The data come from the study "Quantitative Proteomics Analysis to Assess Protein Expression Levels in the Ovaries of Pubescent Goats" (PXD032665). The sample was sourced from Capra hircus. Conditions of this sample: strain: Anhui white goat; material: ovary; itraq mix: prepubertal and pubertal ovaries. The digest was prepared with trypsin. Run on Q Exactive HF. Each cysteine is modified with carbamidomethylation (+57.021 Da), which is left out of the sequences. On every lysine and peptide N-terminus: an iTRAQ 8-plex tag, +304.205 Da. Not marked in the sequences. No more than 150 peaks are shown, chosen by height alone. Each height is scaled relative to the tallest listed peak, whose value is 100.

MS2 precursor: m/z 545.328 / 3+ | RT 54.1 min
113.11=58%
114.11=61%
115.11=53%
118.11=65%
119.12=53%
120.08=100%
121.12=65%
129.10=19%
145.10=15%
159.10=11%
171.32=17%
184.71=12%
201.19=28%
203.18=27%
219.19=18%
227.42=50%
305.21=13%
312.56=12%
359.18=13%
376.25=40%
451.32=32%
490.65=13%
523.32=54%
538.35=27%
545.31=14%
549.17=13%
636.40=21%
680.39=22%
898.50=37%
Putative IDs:
1) AFLFDVVSK, near certain, 99%
Mods: only the fixed ones | Elemental formula: C64[13C]14H124N16[15N]2O19 | Calculated mass: 1632.9701 Da | Explained intensity: 60% | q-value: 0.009 | Order taken from the database: F4-D5
Peak assignments:
113.11  reporter ion
114.11  reporter ion
115.11  reporter ion
118.11  reporter ion
119.12  reporter ion
121.12  reporter ion
305.21  cleaved tag
376.25  b1
451.32  y1
523.32  b2
538.35  y2
636.40  b3
898.50  b5